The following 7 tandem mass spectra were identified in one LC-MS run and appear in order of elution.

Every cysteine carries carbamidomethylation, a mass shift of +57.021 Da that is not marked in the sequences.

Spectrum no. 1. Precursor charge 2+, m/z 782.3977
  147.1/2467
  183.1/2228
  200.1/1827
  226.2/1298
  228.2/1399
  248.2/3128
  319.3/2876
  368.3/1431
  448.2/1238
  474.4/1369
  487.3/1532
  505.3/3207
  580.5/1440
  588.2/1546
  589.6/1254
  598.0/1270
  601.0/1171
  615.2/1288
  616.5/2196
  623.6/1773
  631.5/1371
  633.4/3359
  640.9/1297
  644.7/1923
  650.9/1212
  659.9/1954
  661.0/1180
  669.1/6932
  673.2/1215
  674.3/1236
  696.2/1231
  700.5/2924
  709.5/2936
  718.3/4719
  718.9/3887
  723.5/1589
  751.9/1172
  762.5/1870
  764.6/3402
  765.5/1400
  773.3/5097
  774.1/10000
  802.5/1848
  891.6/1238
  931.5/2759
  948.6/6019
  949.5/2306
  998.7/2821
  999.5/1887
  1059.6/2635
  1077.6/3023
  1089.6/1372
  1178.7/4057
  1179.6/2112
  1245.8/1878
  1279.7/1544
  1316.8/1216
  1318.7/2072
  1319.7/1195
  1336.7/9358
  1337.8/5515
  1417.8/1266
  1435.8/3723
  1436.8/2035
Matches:
- KVGTTEGEEKGEATK (99%)
Precursor mass error: +1.3 ppm | Backbone bonds with an ion: 13 of 14 | Source protein: Uncharacterized protein (Tb07.22O10.380, Q57XN5) | Residues whose order the peaks leave open: G11-E12
Fragment annotation: 147.1 = y1 | 200.1 = a2 | 228.2 = b2 | 248.2 = y2 | 319.3 = y3 | 368.3 = b4-H2O | 487.3 = b5 | 505.3 = y5 | 616.5 = b6 | 623.6 = b12^2 | 631.5 = y12-H2O^2 | 633.4 = y6 | 669.1 = y13^2 | 709.5 = b14^2 or y14-H2O^2 | 718.3 = y14^2 | 762.5 = y7 | 773.3 = precursor-H2O^2 | 802.5 = b8 | 891.6 = y8 | 931.5 = b9 | 948.6 = y9 | 949.5 = y9 iso1 | 1059.6 = b10 | 1077.6 = y10 | 1178.7 = y11 | 1179.6 = y11 iso1 | 1245.8 = b12 | 1279.7 = y12 | 1316.8 = b13 | 1318.7 = y13-H2O | 1336.7 = y13 | 1337.8 = y13 iso1 | 1417.8 = b14 | 1435.8 = y14 | 1436.8 = y14 iso1

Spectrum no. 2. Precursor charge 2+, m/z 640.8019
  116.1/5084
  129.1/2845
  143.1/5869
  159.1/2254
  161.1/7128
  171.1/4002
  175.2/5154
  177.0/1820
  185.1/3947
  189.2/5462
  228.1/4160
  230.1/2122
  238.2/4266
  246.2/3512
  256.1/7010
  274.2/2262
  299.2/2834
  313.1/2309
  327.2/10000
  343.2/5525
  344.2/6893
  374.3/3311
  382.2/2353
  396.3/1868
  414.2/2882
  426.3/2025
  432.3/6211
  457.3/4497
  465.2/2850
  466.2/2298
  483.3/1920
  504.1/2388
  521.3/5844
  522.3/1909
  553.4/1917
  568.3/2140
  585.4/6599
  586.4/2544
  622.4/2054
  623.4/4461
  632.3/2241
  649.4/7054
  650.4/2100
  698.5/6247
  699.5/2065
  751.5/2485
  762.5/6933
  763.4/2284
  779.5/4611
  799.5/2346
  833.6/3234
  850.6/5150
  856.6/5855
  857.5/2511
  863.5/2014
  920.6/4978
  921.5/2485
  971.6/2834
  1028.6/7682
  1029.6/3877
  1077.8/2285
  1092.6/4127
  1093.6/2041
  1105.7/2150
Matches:
- STGDGTLQM[Oxidation]QAR (99%)
Precursor mass error: +5.1 ppm | Backbone bonds with an ion: 8 of 11 | Source protein: Acetyl-CoA carboxylase, putative (Tb08.10K10.720, Q57YR7) | Residues whose order the peaks leave open: S1-T2, G3-D4, Q10-A11
Fragment annotation: 161.1 = a2 | 171.1 = b2-H2O | 175.2 = y1 | 189.2 = b2 | 228.1 = b3-H2O or y2-H2O | 246.2 = y2 or b3 | 343.2 = b4-H2O | 374.3 = y3 | 432.3 = y7^2 | 521.3 = y4 | 522.3 = y4 iso1 | 649.4 = y5 | 650.4 = y5 iso1 | 762.5 = y6 | 763.4 = y6 iso1 | 863.5 = y7 | 920.6 = y8 | 921.5 = y8 iso1 | 1092.6 = y10 | 1093.6 = y10 iso1

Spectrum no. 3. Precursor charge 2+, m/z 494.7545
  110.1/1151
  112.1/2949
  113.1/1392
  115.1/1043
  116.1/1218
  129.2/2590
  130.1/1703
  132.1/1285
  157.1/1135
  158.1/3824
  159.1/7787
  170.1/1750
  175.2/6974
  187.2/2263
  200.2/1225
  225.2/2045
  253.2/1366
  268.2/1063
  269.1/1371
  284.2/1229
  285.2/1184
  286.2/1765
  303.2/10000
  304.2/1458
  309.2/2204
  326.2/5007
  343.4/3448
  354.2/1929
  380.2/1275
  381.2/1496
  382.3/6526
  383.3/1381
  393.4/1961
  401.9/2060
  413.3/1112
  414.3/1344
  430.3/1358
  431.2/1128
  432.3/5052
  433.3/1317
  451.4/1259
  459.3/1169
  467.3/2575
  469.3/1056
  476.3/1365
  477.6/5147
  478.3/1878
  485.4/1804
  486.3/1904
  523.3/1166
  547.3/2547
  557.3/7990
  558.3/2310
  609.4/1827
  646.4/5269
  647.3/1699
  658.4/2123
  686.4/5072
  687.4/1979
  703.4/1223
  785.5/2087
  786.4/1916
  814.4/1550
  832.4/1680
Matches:
- WRVDEQR (99%)
Precursor mass error: +5.9 ppm | Backbone bonds with an ion: 6 of 6 | Source protein: PROP1-like PPR domain-containing protein (TB927.1.2990, Q4GYS4) | Residues whose order the peaks leave open: none
Fragment annotation: 175.2 = y1 | 286.2 = y2-NH3 | 303.2 = y2 | 326.2 = b2-NH3 | 343.4 = b2 | 401.9 = y6^2 | 414.3 = a3 or y3-H2O | 432.3 = y3 | 433.3 = y3 iso1 | 547.3 = y4 | 557.3 = b4 | 558.3 = b4 iso1 | 646.4 = y5 | 647.3 = y5 iso1 | 686.4 = b5 | 687.4 = b5 iso1 | 785.5 = y6-NH3 | 814.4 = b6

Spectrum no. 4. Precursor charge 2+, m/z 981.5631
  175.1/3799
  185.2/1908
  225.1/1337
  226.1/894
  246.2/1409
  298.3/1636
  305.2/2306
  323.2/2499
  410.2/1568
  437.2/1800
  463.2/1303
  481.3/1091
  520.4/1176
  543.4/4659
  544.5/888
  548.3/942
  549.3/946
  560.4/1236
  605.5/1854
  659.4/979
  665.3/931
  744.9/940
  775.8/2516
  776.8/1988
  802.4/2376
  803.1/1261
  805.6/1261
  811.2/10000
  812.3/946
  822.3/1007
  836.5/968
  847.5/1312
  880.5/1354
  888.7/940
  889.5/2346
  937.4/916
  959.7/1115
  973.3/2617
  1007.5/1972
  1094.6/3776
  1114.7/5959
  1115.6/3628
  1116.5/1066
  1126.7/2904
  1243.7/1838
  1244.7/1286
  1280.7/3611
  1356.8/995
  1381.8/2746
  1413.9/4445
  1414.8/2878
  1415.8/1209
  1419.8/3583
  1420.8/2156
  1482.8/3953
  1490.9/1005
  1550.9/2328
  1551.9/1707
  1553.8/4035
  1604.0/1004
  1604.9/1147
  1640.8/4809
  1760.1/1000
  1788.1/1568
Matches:
- LVEPQLRPQAATDALLAR (90%)
Precursor mass error: +3.0 ppm | Backbone bonds with an ion: 7 of 17 | Source protein: LysM domain-containing protein (Tb05.45E22.300, Q57Z45) | Residues whose order the peaks leave open: L1-E3, P4-R7, P8-D13
Fragment annotation: 175.1 = y1 | 185.2 = a2 | 246.2 = y2 | 543.4 = y5 | 544.5 = y5 iso1 | 549.3 = b5-H2O | 811.2 = y15^2 | 836.5 = b7 | 1114.7 = b10-H2O | 1115.6 = b10-H2O iso1 | 1126.7 = y11 | 1419.8 = b13 | 1420.8 = b13 iso1 | 1490.9 = b14 | 1604.0 = b15 | 1604.9 = b15 iso1 | 1760.1 = a17 | 1788.1 = b17

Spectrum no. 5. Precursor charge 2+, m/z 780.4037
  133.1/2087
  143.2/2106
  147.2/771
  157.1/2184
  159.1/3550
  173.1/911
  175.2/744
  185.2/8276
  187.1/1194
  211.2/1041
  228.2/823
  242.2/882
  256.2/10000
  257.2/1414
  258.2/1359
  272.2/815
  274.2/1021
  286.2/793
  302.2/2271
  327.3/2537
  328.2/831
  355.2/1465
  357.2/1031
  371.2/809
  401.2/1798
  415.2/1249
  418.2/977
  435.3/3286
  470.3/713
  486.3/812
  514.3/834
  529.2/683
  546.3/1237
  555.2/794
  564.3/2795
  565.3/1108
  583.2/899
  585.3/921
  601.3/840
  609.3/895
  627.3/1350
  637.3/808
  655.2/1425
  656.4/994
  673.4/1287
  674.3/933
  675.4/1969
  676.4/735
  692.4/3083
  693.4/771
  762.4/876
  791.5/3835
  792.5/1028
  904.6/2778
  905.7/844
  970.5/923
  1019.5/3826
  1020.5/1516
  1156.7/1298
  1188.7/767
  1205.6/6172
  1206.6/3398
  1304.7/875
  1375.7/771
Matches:
- LAAVWDIVQECQK (99%)
Precursor mass error: +7.4 ppm | Backbone bonds with an ion: 10 of 12 | Source protein: RNA-editing substrate-binding complex 8 protein HEAT repeats domain-containing protein (Tb10.6k15.0160, Q389W5) | Residues whose order the peaks leave open: L1-A2, C11-Q12
Fragment annotation: 147.2 = y1 | 157.1 = a2 | 159.1 = imm(W) | 185.2 = b2 | 228.2 = a3 | 256.2 = b3 | 327.3 = a4 | 355.2 = b4 | 418.2 = y3-NH3 | 435.3 = y3 | 546.3 = y4-H2O | 564.3 = y4 | 565.3 = y4 iso1 | 675.4 = y5-NH3 | 676.4 = y5-NH3 iso1 | 692.4 = y5 | 693.4 = y5 iso1 | 791.5 = y6 | 792.5 = y6 iso1 | 904.6 = y7 | 905.7 = y7 iso1 | 1019.5 = y8 | 1020.5 = y8 iso1 | 1188.7 = y9-NH3 | 1205.6 = y9 | 1206.6 = y9 iso1 | 1304.7 = y10 | 1375.7 = y11

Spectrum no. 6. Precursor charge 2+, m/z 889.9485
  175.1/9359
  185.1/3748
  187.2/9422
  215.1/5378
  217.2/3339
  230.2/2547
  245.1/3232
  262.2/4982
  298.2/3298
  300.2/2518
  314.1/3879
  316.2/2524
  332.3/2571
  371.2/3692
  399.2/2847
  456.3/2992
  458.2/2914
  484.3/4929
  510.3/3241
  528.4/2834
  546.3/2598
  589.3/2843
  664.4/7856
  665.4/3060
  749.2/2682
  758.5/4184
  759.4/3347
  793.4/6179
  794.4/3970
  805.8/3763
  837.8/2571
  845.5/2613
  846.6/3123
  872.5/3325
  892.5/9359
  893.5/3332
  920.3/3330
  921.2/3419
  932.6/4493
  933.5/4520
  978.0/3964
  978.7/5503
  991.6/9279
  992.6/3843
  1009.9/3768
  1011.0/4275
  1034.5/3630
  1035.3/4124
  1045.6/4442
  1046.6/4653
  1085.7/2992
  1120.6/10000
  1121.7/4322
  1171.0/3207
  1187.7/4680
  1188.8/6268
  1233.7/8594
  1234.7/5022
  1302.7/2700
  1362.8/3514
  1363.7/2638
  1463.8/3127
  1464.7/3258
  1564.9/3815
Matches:
- TLTTELEVVEGMSVDR (99%)
Precursor mass error: +3.2 ppm | Backbone bonds with an ion: 10 of 15 | Source protein: Chaperonin HSP60, mitochondrial (HSP60, Q37683) | Residues whose order the peaks leave open: T1-L2, G11-D15
Fragment annotation: 175.1 = y1 | 187.2 = a2 | 215.1 = b2 | 298.2 = b3-H2O | 316.2 = b3 | 399.2 = b4-H2O | 458.2 = y4-H2O | 528.4 = b5-H2O | 546.3 = b5 | 589.3 = y5-H2O | 664.4 = y6 | 665.4 = y6 iso1 | 793.4 = y7 | 794.4 = y7 iso1 | 892.5 = y8 | 893.5 = y8 iso1 | 991.6 = y9 | 992.6 = y9 iso1 | 1120.6 = y10 | 1121.7 = y10 iso1 | 1233.7 = y11 | 1234.7 = y11 iso1 | 1362.8 = y12 | 1363.7 = y12 iso1 | 1463.8 = y13 | 1464.7 = y13 iso1 | 1564.9 = y14

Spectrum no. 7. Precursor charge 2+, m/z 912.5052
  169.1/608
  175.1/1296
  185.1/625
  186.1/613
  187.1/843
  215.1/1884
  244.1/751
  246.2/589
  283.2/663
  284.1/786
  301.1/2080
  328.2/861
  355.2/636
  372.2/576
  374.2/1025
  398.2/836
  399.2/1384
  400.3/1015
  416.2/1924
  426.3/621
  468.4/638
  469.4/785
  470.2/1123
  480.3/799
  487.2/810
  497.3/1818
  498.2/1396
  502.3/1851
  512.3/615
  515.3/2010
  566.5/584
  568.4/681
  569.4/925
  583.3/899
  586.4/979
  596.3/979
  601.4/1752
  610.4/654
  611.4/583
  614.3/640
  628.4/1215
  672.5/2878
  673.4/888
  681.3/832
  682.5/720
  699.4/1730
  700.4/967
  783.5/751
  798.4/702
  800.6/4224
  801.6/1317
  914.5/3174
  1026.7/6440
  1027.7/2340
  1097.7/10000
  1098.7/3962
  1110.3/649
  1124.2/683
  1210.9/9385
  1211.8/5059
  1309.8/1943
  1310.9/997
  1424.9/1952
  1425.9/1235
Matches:
- VDGQDVLAILQAVQQAR (99%)
Precursor mass error: +3.1 ppm | Backbone bonds with an ion: 13 of 16 | Source protein: 2-oxoisovalerate dehydrogenase subunit alpha (Tb10.70.7550, Q38CH4) | Residues whose order the peaks leave open: V1-D2, G3-Q4
Fragment annotation: 175.1 = y1 | 187.1 = a2 | 215.1 = b2 | 244.1 = a3 | 246.2 = y2 | 372.2 = a4 | 374.2 = y3 | 400.3 = b4 | 487.2 = a5 | 497.3 = b5-H2O | 502.3 = y4 | 515.3 = b5 | 583.3 = y5-H2O | 586.4 = a6 | 596.3 = b6-H2O | 601.4 = y5 | 614.3 = b6 | 672.5 = y6 | 673.4 = y6 iso1 | 699.4 = a7 | 783.5 = y7-NH3 | 798.4 = b8 | 800.6 = y7 | 801.6 = y7 iso1 | 1026.7 = y9 | 1027.7 = y9 iso1 | 1097.7 = y10 | 1098.7 = y10 iso1 | 1210.9 = y11 | 1211.8 = y11 iso1 | 1309.8 = y12 | 1310.9 = y12 iso1 | 1424.9 = y13 | 1425.9 = y13 iso1

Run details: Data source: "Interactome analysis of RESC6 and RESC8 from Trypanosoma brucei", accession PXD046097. Source organism: Trypanosoma brucei. Biotin labelling (100 µM, 20 min), mitochondrial isolation, streptavidin bead pulldown, SDS-aided on-bead precipitation and trypsin digestion; nano-LC on a 65 cm CSH C18 column, Orbitrap Fusion Lumos, DDA with HCD and ion trap MS2. The peptides result from digestion with trypsin. Acquisition details: instrument Orbitrap Fusion Lumos, fragmentation HCD. Fragments were measured at unit resolution, so match them within 0.5 m/z.